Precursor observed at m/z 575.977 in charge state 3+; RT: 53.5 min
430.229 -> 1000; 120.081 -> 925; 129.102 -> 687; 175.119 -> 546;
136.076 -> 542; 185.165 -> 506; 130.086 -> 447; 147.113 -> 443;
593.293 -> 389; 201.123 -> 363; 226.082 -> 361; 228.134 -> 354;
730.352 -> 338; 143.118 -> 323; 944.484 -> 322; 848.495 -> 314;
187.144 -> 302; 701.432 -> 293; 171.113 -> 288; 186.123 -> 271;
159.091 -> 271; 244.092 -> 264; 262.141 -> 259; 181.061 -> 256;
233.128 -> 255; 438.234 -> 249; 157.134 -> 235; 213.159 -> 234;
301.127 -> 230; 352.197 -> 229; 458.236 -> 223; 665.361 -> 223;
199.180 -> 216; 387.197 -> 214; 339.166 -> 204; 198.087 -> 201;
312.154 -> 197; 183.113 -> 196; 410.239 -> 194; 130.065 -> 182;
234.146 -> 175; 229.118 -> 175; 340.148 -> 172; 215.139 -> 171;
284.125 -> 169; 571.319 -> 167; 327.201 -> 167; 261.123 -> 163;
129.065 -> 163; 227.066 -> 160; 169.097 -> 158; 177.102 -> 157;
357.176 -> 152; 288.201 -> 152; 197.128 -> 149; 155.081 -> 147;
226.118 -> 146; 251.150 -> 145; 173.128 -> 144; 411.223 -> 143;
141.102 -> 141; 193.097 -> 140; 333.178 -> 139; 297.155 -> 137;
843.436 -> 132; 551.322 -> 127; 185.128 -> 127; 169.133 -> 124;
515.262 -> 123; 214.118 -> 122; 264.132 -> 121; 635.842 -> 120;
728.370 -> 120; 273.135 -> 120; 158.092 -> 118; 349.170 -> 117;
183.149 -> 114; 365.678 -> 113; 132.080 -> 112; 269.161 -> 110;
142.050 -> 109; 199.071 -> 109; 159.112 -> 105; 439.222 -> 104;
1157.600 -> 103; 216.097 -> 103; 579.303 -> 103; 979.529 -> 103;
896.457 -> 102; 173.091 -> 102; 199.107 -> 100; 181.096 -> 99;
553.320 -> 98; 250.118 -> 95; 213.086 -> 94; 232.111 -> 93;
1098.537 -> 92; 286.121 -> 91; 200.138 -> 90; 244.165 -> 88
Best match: QDIVINVTIHYPADK, very strong
Explained intensity: 38% | Bond coverage: 12 of 14 | Protein's organism: Escherichia coli | Neutral mass: 1724.909 Da
Fragment matches:
147.11 → y1 +K
262.14 → y2 +D
333.18 → y3 +A
430.23 → y4 +P
593.29 → y5 +Y
730.35 → y6 +H
365.68 → y6++
843.44 → y7 +I
944.48 → y8 +T
1157.60 → y10 +NV
579.30 → y10++
635.84 → y11++ +I
244.09 → b2 +QD
357.18 → b3 +I
129.10 → y1-H2O
130.09 → y1-NH3
226.08 → b2-H2O
227.07 → b2-NH3
339.17 → b3-H2O
340.15 → b3-NH3
438.23 → b4-H2O
439.22 → b4-NH3
551.32 → b5-H2O
665.36 → b6-H2O
216.10 → a2
284.13 → internal PAD
327.20 → internal VIN
352.20 → internal TIH
515.26 → internal TIHY
136.08 → imm Y

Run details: Sample origin: Escherichia coli. Protease for the digest: trypsin. Instrument: Q Exactive, HCD.